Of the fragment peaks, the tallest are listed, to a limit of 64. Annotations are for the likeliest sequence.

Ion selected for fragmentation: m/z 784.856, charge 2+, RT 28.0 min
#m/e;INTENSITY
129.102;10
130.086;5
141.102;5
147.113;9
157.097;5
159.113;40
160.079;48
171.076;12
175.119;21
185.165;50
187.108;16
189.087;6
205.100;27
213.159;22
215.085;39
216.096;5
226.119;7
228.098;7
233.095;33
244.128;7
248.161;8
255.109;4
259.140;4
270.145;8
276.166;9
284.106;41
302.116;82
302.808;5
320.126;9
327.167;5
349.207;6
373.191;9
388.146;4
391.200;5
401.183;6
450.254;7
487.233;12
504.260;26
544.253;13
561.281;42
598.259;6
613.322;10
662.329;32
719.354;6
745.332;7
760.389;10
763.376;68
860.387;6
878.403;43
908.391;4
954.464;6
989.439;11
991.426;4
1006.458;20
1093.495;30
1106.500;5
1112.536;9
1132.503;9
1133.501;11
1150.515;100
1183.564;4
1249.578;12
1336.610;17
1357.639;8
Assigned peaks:
ion	m/z
y1	175.119
y2	276.166
y4	504.260
y5	561.281
y6	662.329
y7	763.376
y8	878.403
y9	1006.458
y10	1093.495
y11	1150.515
y12	1249.578
y13	1336.610
b2	233.095
b3	320.126
y2-NH3	259.140
y4-NH3	487.233
y5-NH3	544.253
y8-H2O	860.387
y9-NH3	989.439
y11-H2O	1132.503
b2-H2O	215.085
b3-H2O	302.116
b4-H2O	401.183
a2	205.100
int. VG-CO	129.102
int. VG	157.097
int. SV-CO	159.113
int. TS-H2O	171.076
int. SV	187.108
int. TS	189.087
int. SQ	216.096
int. SVG-H2O	226.119
int. SVG	244.128
int. GSQD	388.146
y11-H2O iso1	1133.501
Candidate sequences:
- MTSVGSQDTTGPMTR (confidence 0.99)
Modified residues: none | Molecular formula: C61H105N19O25S2 | Matched intensity: 71% | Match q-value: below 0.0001 | Protein's organism: Proteus mirabilis | Observed mass: 1567.697 Da | Order not shown by the fragments: M1-T2, P12-M13

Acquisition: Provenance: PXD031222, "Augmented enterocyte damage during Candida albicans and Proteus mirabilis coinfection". Organisms in this study: Candida albicans and Proteus mirabilis HI4320. Sample details: strain: HI4320; medium: KBM cell culture medium; treatment: none (unconditioned medium); time: 5 h. Peptides were generated by digestion with trypsin. The spectra were recorded on Q Exactive HF.